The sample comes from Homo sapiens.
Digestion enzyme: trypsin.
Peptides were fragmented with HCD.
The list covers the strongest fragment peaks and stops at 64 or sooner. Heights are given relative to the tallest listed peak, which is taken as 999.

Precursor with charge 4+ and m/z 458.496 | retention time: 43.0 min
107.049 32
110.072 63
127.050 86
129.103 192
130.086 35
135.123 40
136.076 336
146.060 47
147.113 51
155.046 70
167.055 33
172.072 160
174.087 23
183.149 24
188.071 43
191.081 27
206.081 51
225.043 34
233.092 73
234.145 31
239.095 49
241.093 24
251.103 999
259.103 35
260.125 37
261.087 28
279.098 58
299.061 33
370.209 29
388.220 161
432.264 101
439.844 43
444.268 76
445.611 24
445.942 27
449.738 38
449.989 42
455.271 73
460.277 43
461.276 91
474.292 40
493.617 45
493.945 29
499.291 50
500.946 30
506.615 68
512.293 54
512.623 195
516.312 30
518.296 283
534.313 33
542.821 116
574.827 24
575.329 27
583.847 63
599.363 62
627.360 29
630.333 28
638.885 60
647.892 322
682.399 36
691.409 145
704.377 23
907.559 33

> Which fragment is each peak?
147.113 → y1
234.145 → y2
388.220 → y4
516.312 → y5
474.292 → y8^2+
542.821 → y9^2+
599.363 → y10^2+
647.892 → y11^2+
432.264 → y11^3+
691.409 → y12^2+
461.276 → y12^3+
499.291 → y13^3+
518.296 → y14^3+
279.098 → b2
129.103 → y1-H2O
130.086 → y1-NH3
370.209 → y4-H2O
534.313 → y9-NH3^2+
638.885 → y11-H2O^2+
682.399 → y12-H2O^2+
261.087 → b2-H2O
251.103 → a2
172.072 → internal GN
241.093 → internal GNS-H2O
259.103 → internal GNS
110.072 → Imm-H
136.076 → Imm-Y

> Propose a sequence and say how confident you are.
DYGNSPLHRFKKPGSK (99%)

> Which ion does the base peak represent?
The peak at m/z 251.103 is assigned to a2, which represents the first 2 residues (DY), charge 1+, minus CO.

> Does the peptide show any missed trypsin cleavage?
Cleavage was missed after R9 and K11, for a total of 2.

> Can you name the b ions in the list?
b2.

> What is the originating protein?
Polypyrimidine tract-binding protein 1 (PTBP1, P26599), residues 455 to 470.